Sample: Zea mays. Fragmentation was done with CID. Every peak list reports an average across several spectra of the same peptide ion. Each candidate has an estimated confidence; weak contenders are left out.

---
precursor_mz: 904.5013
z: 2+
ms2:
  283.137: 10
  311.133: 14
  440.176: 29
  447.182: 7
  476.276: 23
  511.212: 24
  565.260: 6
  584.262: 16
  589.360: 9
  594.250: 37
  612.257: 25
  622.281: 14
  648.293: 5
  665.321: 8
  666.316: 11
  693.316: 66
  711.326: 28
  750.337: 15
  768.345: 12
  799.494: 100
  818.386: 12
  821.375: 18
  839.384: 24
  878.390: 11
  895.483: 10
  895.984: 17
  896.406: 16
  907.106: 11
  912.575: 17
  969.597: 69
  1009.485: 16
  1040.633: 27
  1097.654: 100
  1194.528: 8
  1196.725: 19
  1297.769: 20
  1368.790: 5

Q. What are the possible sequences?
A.
#1 FYEATVGAGLPIISTLR [0.99]

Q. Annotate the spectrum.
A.
- y4, 476.276
- y5, 589.360
- y7, 799.494
- y8, 912.575
- y9, 969.597
- y10, 1040.633
- y11, 1097.654
- y12, 1196.725
- y13, 1297.769
- b2, 311.133
- b3, 440.176
- b4, 511.212
- b5, 612.257
- b6, 711.326
- b7, 768.345
- b8, 839.384
- b9, 896.406
- b10, 1009.485
- b5-H2O, 594.250
- b6-H2O, 693.316
- b7-H2O, 750.337
- b8-H2O, 821.375
- b9-H2O, 878.390
- a2, 283.137
- a5, 584.262
- prec-H2O++, 895.483
- prec-NH3++, 895.984

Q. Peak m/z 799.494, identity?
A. What appears at m/z 799.494 is y7, namely the last 7 residues (PIISTLR), charge 1+.

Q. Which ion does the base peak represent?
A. The ion y7 accounts for m/z 799.494: the last 7 residues (PIISTLR), charge 1+.

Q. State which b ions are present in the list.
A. b2, b3, b4, b5, b6, b7, b8, b9 and b10.